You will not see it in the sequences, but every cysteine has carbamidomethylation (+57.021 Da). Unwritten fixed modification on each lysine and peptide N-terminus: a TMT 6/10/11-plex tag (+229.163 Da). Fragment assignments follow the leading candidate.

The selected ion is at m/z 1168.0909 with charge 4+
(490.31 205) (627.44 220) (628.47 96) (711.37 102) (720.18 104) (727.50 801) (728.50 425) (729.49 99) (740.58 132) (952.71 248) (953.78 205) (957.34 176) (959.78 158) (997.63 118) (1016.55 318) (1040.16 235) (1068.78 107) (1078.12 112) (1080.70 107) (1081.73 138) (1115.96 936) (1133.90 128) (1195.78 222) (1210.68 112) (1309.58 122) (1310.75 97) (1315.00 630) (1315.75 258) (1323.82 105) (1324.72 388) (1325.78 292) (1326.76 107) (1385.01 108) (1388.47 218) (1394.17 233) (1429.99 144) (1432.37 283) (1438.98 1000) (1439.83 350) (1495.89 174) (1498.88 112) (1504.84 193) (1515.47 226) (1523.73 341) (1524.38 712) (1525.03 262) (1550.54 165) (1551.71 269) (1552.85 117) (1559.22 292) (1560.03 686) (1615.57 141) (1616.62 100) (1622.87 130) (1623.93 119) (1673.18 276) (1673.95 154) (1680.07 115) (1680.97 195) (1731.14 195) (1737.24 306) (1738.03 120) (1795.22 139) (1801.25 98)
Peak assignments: 490.31 -> y2, 627.44 -> y3, 740.58 -> y4, 997.63 -> y6, 1068.78 -> y7, 1309.58 -> y9, 1523.73 -> y24²⁺, 1559.22 -> y25²⁺, 1615.57 -> y26²⁺, 1081.73 -> b8, 1210.68 -> b9, 1680.97 -> b15, 1550.54 -> b27²⁺, 1737.24 -> b30²⁺, 1801.25 -> b31²⁺, 711.37 -> b5-NH3, 628.47 -> y3+i, 1310.75 -> y9+i
Peptide call: VLN[Deamidated]GNPQQEDGGLAGITEQQSGAFDRWEMIQAQELHNK as its M+1 isotope (35%); else VLNGNPQQEDGGLAGITEQQSGAFDRWEMIQAQELHNK as its M+2 isotope (20%); else VLNGNPQQEDGGLAGITEQQSGAFDRWEMIQ[Deamidated]AQELHNK as its M+1 isotope (20%); else VLNGN[Deamidated]PQQEDGGLAGITEQQSGAFDRWEMIQAQELHNK as its M+1 isotope (5%)
Measured neutral mass: 4668.334 Da (M+1 peak)

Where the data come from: Derived from Homo sapiens. The sample: run type: fraction series; strain: Jurkat; material: cells; health: T-cell acute lymphoblastic leukemia cell line; time: 4 hours; tmt channels: vehicle (DMSO) x3, ALV1 1 µM, ALV2 1 µM; fraction: 18. The protein sample was treated with trypsin for digestion. Note that the data were acquired on Orbitrap Fusion Lumos with CID fragmentation. Fragments were measured at unit resolution, so match them within 0.5 m/z.